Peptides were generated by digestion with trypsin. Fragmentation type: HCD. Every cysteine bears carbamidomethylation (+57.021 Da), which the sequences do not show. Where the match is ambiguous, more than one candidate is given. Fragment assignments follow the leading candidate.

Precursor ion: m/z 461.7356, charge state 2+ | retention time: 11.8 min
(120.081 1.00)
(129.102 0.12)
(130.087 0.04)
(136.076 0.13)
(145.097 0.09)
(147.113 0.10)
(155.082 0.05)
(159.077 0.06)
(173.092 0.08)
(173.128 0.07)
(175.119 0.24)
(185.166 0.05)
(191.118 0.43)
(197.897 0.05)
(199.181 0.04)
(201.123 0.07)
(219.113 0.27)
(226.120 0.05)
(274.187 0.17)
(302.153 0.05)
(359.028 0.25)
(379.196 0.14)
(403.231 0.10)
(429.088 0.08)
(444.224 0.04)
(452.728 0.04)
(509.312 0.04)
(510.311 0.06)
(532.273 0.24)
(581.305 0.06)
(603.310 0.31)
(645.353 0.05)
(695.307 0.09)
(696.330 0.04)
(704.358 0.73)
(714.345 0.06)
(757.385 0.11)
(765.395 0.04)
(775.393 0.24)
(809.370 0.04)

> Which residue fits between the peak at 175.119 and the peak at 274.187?
Here the gap is 99.068, a match for valine (V) with its residue mass of 99.068.

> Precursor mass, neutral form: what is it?
Applying (m/z − 1.00728) × 2 yields 921.457 Da.

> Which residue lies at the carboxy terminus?
R (arginine).

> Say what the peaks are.
120.081 -> imm F, 145.097 -> int AT-CO, 155.082 -> int AT-H2O, 173.092 -> int AT, 175.119 -> y1, 191.118 -> a2, 219.113 -> b2, 274.187 -> y2, 379.196 -> y7-H2O 2+, 403.231 -> y3, 452.728 -> precursor-H2O 2+, 532.273 -> y4, 603.310 -> y5, 704.358 -> y6, 757.385 -> y7-H2O, 775.393 -> y7

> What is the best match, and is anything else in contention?
FATAEEVR (confidence 0.99)

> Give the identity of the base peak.
m/z 120.081: imm F, the immonium ion of phenylalanine.